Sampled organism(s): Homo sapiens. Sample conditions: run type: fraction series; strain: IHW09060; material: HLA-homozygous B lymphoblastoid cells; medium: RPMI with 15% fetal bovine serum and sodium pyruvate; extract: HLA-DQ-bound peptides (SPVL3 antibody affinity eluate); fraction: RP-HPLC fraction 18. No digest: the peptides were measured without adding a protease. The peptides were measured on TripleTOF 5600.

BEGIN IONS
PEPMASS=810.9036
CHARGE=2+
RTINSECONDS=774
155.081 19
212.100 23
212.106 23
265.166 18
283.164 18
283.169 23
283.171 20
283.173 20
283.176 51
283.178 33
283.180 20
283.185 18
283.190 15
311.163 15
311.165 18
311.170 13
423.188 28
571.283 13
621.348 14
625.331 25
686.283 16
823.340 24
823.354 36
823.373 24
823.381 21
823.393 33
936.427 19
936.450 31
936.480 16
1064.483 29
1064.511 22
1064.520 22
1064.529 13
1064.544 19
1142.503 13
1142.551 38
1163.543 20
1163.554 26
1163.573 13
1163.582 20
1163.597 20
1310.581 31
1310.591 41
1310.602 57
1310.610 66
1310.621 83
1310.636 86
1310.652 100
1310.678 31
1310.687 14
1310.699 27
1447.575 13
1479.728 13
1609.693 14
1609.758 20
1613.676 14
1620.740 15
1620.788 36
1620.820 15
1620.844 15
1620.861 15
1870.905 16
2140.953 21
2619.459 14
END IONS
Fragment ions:
625.331: y5+
1310.621: y12+
155.081: b2+
212.100: b3+
311.170: b4+
283.176: a4+
1620.788: p+
Potential peptides:
1) GPGVPAATTEDHIQVE | strong
Modified residues: none | Elemental formula: C69H109N19O26 | Calculated mass: 1619.7791 Da | Mass error: +8.3 ppm | Explained intensity: 15% | Protein match: Piezo-type mechanosensitive ion channel component 1 (PIEZO1, Q92508) | Location: 1830-1845 | Taxon: Homo sapiens | Residues whose order the peaks leave open: G1-P2, P5-D11, H12-E16